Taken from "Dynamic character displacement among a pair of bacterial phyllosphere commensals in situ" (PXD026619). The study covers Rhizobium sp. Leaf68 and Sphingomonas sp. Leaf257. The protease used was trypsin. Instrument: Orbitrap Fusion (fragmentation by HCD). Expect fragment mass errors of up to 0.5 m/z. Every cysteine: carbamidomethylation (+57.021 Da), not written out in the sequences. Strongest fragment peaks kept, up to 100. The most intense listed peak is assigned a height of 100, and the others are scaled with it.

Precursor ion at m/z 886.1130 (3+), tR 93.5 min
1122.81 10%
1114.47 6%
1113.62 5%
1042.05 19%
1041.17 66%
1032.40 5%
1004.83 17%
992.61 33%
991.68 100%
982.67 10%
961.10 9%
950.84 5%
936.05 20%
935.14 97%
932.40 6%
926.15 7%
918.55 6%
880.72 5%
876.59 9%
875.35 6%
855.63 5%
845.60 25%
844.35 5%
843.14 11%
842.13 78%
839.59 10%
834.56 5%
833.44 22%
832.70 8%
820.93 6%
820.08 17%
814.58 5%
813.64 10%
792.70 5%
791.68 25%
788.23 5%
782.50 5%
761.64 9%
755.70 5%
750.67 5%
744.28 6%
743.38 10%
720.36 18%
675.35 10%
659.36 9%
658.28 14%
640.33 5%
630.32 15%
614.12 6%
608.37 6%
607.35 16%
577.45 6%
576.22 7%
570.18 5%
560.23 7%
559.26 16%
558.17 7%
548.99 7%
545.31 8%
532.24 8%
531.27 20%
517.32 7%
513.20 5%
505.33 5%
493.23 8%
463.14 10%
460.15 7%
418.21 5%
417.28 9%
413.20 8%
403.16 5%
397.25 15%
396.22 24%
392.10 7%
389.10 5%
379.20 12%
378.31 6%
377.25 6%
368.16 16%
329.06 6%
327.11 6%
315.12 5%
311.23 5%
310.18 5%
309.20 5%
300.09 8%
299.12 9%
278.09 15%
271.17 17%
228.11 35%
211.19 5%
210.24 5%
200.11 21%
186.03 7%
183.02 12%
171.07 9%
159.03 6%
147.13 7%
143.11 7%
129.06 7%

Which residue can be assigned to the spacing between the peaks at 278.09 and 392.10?
The separation is 114.01, consistent with asparagine (N) at residue mass 114.04.

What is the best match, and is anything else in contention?
LGGANYVLWGGREGYETLLNTNMK, 0.99

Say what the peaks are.
y1-H2O at 129.06 | a2 at 143.11 | y1 at 147.13 | imm. W at 159.03 | b2 at 171.07 | a3 at 200.11 | b3 at 228.11 | a4 at 271.17 | y2 at 278.09 | b4 at 299.12 | y3 at 392.10 | b5-NH3 at 396.22 | b5 at 413.20 | y7++ at 417.28 | y4 at 493.23 | b6-NH3 at 559.26 | b6-NH3 13C at 560.23 | b6 at 576.22 | y5 at 607.35 | y5 13C at 608.37 | b7-NH3 at 658.28 | b7 at 675.35 | y6 at 720.36 | y14++ at 813.64 | y7 at 833.44 | y7 13C at 834.56 | y15++ at 842.13 | y16++ at 935.14 | y17-H2O++ at 982.67 | y17++ at 991.68 | y18++ at 1041.17 | y19++ at 1122.81